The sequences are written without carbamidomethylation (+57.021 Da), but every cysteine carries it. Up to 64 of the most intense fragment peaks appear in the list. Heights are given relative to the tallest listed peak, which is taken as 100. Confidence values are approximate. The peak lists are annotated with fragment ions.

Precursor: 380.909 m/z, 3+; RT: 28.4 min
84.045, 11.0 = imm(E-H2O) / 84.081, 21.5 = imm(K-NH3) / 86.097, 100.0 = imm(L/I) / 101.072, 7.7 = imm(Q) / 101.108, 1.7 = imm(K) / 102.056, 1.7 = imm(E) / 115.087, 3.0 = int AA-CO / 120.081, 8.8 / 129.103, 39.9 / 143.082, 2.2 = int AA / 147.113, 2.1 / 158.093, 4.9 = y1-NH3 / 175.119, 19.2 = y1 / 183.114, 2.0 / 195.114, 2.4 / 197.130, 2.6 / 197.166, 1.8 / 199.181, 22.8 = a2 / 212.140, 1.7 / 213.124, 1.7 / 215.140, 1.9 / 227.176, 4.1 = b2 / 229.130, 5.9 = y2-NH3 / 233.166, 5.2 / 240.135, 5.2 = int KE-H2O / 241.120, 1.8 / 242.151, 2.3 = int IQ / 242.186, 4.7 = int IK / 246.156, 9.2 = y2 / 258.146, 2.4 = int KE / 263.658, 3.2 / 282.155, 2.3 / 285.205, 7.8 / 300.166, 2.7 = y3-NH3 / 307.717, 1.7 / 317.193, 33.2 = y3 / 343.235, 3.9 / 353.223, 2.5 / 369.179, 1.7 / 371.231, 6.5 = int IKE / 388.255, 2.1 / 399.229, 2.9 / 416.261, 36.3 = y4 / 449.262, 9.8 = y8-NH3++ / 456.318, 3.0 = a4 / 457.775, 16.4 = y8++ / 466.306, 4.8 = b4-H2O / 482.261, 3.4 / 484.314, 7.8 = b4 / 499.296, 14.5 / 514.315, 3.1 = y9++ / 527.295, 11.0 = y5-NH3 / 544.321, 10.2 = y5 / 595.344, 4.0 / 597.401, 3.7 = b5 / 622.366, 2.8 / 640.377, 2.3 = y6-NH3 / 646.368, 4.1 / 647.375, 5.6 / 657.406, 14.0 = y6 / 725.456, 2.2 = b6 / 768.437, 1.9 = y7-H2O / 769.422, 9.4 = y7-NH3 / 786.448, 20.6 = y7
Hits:
1. LIKEIQVAAR [99%]
Modifications: none; Molecular formula: C51H93N15O14; Calculated monoisotopic mass: 1139.7026 Da; Residues the ladder does not order: none

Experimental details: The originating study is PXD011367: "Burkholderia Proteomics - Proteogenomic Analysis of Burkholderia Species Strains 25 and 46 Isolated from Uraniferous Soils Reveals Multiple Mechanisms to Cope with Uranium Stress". The sample comes from Burkholderia sp. H5.7(2011). Conditions of this sample: strain: SRS-46; genome: SAMN08567954; material: cells; treatment: uranyl nitrate; dose: 1000 µM uranium; time: 1 day; medium: 4 M medium with 0.04% yeast extract. Digestion: trypsin. The instrument in this experiment was Q Exactive.